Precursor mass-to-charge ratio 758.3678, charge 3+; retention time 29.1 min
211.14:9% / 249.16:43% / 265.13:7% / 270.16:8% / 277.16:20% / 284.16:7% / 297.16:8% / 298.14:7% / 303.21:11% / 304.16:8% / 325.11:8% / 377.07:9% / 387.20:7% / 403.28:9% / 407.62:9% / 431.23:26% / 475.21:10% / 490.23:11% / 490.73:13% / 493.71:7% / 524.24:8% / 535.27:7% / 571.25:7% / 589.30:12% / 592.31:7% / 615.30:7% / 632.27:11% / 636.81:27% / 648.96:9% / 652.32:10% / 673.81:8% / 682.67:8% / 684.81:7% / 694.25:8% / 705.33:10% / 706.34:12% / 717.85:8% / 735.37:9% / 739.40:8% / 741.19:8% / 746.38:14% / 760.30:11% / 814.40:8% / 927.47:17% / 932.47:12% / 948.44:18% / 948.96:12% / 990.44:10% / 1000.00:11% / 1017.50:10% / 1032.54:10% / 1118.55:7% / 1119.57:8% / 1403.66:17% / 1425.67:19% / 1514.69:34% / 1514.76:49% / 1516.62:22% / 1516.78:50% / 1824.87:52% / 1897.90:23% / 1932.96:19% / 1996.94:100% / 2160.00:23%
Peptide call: IYTASNTVM[Oxidation]ASWTENGEVKR (90%)
Error: +1.0 ppm; Intensity explained: 34%; Bond coverage: 7 of 19; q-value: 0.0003; Protein: DUF4198 domain-containing protein (CCNA_03157, A0A0H3CE32); Location: 107-126; Measured neutral mass: 2272.082 Da
What each peak is: {"y2+": 303.21, "y8+": 932.47, "y9+": 1118.55, "y16+": 1824.87, "y17++": 948.44, "y18+": 1996.94, "y19+": 2160.00, "b2+": 277.16, "y7-NH3+": 814.40, "y18-NH3++": 990.44, "b4-H2O+": 431.23, "a2+": 249.16}

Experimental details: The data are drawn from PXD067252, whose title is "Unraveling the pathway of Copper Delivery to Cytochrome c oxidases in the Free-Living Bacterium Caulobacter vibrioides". Sample species: Caulobacter vibrioides NA1000. Sample conditions: strain: NA1000; material: whole cells. Proteins were subjected to digestion with trypsin. Instrument of acquisition: timsTOF Pro.